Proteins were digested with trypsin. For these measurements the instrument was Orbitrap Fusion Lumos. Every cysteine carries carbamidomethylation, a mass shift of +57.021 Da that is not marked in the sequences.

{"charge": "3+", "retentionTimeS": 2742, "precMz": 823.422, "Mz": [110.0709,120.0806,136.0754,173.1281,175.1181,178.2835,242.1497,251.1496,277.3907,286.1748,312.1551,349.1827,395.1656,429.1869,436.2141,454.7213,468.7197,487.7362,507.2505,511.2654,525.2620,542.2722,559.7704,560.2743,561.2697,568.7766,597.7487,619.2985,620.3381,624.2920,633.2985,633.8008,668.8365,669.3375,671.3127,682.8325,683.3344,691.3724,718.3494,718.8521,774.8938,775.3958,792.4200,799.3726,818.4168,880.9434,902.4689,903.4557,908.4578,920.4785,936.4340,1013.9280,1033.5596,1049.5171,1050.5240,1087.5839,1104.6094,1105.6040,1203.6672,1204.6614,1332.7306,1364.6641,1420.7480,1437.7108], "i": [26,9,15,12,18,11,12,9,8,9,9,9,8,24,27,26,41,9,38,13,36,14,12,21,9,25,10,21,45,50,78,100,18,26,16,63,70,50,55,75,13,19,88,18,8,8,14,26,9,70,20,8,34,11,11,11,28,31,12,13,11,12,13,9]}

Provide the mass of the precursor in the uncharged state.
2467.244 Da = 3 × (m/z − 1.00728).

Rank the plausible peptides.
SGFHLEHQLSEVALQTALASSSR [very strong]

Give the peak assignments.
110.0709: imm H
120.0806: imm F
175.1181: y1
242.1497: int(QL)
251.1496: int(HL)
286.1748: int(TAL)
349.1827: y3
395.1656: int(EHQ)
429.1869: b4
436.2141: y4
468.7197: b8++
507.2505: y5
525.2620: b9++
542.2722: b5
559.7704: b10-H2O++
568.7766: b10++
620.3381: y6
624.2920: b11-H2O++
633.2985: b11++
633.8008: b11++ isotope
671.3127: b6
682.8325: b12++
683.3344: b12++ isotope
691.3724: y7
718.3494: b13++
718.8521: b13++ isotope
774.8938: b14++
775.3958: y8-NH3
792.4200: y8
902.4689: y9-H2O
903.4557: y9-NH3
920.4785: y9
936.4340: b8
1033.5596: y10
1049.5171: b9
1050.5240: b9 isotope
1087.5839: y11-NH3
1104.6094: y11
1105.6040: y11 isotope
1203.6672: y12
1204.6614: y12 isotope
1364.6641: b12

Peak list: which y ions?
y1, y3, y4, y5, y6, y7, y8, y9, y10, y11 and y12.